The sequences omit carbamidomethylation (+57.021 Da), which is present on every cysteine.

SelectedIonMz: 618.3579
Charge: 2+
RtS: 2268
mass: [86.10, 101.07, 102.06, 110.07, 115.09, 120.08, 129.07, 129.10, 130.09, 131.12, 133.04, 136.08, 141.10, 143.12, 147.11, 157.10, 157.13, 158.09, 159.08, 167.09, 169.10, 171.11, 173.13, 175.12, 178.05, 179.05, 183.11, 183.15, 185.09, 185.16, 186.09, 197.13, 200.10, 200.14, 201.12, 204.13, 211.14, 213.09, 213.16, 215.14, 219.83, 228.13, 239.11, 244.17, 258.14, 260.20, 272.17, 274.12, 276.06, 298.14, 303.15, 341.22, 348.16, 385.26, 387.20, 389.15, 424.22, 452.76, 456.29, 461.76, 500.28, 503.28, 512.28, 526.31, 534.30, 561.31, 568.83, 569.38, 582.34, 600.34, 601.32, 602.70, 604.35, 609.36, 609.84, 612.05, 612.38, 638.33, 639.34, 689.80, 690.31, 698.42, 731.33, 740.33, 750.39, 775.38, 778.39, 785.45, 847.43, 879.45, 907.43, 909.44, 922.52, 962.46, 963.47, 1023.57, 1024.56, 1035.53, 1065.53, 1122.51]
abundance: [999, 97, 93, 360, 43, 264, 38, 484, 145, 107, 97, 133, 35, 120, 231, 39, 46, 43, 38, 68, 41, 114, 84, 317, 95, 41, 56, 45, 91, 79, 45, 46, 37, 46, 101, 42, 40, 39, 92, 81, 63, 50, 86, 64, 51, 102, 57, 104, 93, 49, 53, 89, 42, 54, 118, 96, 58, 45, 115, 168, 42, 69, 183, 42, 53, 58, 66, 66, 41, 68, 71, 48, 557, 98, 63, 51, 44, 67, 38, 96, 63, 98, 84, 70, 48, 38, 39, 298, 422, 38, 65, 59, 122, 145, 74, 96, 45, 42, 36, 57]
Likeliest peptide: VLTHSELAPLR
Confidence: 99%
Lower-ranked matches: none
Formula: C55H94N16O16; Precursor error: -1.7 ppm; Explained intensity: 34%; Backbone bonds with an ion: 9 of 10; Source protein: SPARC-like protein 1 (SPARCL1, Q14515); Protein positions: 607-617; Precursor neutral mass: 1234.701 Da
Assigned peaks:
y1 +R 175.12
y3 +PL 385.26
y4 +A 456.29
y5 +L 569.38
y6 +E 698.42
y7 +S 785.45
y8 +H 922.52
y8++ 461.76
y9 +T 1023.57
y9++ 512.28
y10++ +L 568.83
b2 +VL 213.16
y1-NH3 158.09
y8-H2O++ 452.76
y9-H2O++ 503.28
a2 185.16
precursor-H2O++ 609.36
precursor-NH3++ 609.84
imm L/I 86.10
imm E 102.06
imm H 110.07

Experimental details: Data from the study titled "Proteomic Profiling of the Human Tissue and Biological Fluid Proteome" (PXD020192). Organism: Homo sapiens. Digestion protease: trypsin. The peptide ions were fragmented by HCD; the mass spectrometer was Q Exactive HF.